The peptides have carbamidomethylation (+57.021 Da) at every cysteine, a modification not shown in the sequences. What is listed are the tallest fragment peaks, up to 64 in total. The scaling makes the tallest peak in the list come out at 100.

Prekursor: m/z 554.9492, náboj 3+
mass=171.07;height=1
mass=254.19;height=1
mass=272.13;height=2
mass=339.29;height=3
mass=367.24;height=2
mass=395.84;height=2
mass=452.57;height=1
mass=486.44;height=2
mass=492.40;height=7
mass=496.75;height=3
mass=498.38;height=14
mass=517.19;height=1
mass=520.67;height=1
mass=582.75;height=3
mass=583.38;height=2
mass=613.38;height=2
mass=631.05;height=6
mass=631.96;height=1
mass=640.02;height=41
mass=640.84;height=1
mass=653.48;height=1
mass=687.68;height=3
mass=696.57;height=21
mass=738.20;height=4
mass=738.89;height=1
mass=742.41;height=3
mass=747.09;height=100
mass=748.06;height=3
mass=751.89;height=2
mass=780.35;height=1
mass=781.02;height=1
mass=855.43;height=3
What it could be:
1. GITINTAHIEYSTDK, high, 99%
Calculated mass: 1661.8261 Da | Intensity explained: 83% | Backbone bonds with an ion: 8 of 14 | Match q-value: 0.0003 | Source protein: Elongation factor Tu (tuf, Q600B6) | Observed mass: 1661.826 Da | Order not shown by the fragments: G1-I2, T6-A7, Y11-K15
Matched peaks: {"367.24": "b4-H2O", "395.84": "b8-H2O^2", "496.75": "y8^2", "498.38": "y13^3", "582.75": "y10^2", "613.38": "y5", "631.05": "y11-H2O^2", "640.02": "y11^2", "696.57": "y12^2", "742.41": "y6", "747.09": "y13^2", "855.43": "y7"}

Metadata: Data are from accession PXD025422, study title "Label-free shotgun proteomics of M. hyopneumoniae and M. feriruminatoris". Species in the dataset: Mesomycoplasma hyopneumoniae 232 and Mycoplasma feriruminatoris. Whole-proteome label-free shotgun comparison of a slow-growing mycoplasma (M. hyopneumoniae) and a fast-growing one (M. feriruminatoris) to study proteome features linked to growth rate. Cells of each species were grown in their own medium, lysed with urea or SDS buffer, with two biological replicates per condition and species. Sample details: strain: 232; material: cells; medium: Hayflick medium without glucose with 0.5% sodium pyruvate; time: 48 h growth. Digestion was done with trypsin. Precursors were fragmented using CID; instrument: LTQ Orbitrap Velos. Fragment tolerance: 0.5 m/z.